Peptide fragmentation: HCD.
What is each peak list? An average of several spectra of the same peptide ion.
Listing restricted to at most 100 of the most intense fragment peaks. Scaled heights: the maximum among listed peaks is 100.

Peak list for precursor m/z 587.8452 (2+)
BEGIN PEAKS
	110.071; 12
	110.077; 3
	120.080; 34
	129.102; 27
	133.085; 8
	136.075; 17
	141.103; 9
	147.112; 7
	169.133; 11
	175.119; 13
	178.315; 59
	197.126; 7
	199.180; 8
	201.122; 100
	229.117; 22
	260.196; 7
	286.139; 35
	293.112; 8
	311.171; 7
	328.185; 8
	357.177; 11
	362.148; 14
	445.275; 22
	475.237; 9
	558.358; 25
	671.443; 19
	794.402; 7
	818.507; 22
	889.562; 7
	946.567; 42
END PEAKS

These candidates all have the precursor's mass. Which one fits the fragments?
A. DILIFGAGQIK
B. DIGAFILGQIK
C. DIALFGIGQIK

Result: B, DIGAFILGQIK. b and y ions that find a matching peak: 5 for A, 10 for B and 6 for C.

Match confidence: 99%
Fragment ions: immonium F 120.080 | y1-H2O 129.102 | y1 147.112 | a2 201.122 | b2 229.117 | y2 260.196 | b3 286.139 | b4 357.177 | y4 445.275 | y5 558.358 | y6 671.443 | y7 818.507 | y9 946.567